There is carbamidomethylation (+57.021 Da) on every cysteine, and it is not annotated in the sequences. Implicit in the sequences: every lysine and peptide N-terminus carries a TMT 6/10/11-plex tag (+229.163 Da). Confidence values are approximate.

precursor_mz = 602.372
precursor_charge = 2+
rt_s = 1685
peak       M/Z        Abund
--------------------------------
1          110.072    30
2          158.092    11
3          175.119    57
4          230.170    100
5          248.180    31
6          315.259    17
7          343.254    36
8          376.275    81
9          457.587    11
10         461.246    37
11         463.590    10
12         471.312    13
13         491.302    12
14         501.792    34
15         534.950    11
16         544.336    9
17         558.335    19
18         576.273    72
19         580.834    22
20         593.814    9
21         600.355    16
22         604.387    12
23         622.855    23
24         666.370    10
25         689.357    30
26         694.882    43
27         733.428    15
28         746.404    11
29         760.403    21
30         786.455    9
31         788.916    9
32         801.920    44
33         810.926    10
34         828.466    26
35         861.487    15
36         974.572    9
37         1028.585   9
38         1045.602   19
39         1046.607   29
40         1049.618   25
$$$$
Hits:
- LDAALDK: highly likely, 90%
Elemental formula: C48[13C]8H96N10[15N]2O16; Calculated mass: 1202.7276 Da; Bonds covered: 4 of 6; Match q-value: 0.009
Peak assignments:
ion	m/z
cleaved tag	230.170
a1	315.259
b1	343.254
y1	376.275
y2	491.302
b4	600.355
y3	604.387
b6	828.466
y6	861.487

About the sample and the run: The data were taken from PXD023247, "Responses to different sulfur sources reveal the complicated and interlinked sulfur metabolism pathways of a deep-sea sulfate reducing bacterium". The analysed material came from Oceanidesulfovibrio marinus. Recorded for this sample: run type: fraction series; strain: CS1; material: cells. Digestion protease: trypsin. Fragmentation by HCD; spectra measured on Q Exactive Plus.